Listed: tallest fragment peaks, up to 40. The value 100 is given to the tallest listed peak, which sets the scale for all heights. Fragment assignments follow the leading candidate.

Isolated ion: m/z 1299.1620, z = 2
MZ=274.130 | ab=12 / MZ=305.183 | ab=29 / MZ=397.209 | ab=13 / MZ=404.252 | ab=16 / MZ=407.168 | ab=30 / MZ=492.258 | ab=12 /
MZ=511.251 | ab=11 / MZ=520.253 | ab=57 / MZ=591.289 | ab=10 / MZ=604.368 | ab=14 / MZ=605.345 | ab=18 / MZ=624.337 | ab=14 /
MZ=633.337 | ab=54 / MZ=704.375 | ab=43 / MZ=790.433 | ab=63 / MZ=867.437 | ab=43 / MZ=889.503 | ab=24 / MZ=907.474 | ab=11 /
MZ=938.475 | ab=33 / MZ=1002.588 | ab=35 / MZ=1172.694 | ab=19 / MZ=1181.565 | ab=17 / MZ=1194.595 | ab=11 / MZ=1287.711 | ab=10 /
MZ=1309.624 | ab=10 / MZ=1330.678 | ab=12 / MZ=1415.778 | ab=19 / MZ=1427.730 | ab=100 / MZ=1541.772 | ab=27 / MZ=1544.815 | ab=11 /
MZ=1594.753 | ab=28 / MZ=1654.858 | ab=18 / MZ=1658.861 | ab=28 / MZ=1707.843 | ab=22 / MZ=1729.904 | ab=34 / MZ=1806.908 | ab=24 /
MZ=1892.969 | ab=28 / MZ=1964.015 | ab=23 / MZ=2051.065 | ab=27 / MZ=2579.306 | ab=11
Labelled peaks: 274.130 (b3-H2O), 305.183 (y3), 404.252 (y4), 407.168 (b4), 492.258 (a5), 520.253 (b5), 604.368 (y6), 605.345 (a6), 633.337 (b6), 704.375 (b7), 790.433 (y8), 867.437 (b8), 889.503 (y9), 938.475 (b9), 1002.588 (y10), 1172.694 (y12), 1181.565 (b11), 1287.711 (y13), 1309.624 (b13), 1415.778 (y15), 1544.815 (y16), 1594.753 (b16), 1658.861 (y17), 1707.843 (b17), 1729.904 (y18), 1806.908 (b18), 1892.969 (y19), 1964.015 (y20)
Putative IDs:
  GPHDLIAYANEGADAVLVGESLVTGK picked at isotope +1 90%
Formula: C114H182N30O39; Monoisotopic mass: 2595.3180 Da; Backbone bonds with an ion: 16 of 25; Observed mass: 2596.309 Da (M+1 peak)

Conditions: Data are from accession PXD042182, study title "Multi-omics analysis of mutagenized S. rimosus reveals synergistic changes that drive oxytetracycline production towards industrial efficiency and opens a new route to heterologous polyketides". The specimen is from Streptomyces rimosus subsp. rimosus. Sample details: material: cells. Cleaved with trypsin. Instrument | Q Exactive HF. Peaks come from MaxQuant's processed lists, in which most multiply charged fragments are given as 1+.